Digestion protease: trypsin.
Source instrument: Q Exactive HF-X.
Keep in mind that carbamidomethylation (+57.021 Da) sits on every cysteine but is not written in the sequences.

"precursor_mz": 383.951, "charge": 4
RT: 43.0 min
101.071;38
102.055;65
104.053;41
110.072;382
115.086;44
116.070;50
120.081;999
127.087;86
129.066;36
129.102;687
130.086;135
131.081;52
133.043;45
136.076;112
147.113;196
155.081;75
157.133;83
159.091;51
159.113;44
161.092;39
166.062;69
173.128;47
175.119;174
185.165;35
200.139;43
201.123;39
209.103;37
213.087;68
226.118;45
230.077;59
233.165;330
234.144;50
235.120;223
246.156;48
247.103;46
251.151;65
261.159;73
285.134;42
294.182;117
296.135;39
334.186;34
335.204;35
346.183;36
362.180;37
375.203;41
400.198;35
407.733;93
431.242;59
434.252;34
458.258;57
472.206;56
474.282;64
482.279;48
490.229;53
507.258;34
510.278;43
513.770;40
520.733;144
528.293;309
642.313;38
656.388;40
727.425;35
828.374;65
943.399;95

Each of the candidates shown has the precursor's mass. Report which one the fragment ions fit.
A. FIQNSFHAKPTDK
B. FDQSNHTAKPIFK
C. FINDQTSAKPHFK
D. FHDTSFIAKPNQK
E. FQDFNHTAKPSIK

Option C, FINDQTSAKPHFK. Looking at matched b and y ions, we get 2 for A, 2 for B, 11 for C, 2 for D and 1 for E.

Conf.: almost certain
Labelled peaks: 101.071 imm Q, 110.072 imm H, 120.081 imm F, 129.102 y1-H2O, 130.086 y1-NH3, 147.113 y1, 200.139 int AK, 230.077 int ND, 233.165 a2, 235.120 int PH, 261.159 b2, 285.134 int HF, 294.182 y2, 375.203 b3, 407.733 y7++, 431.242 y3, 434.252 int AKPH, 458.258 y8++, 490.229 b4, 513.770 y9-NH3++, 528.293 y4, 656.388 y5, 727.425 y6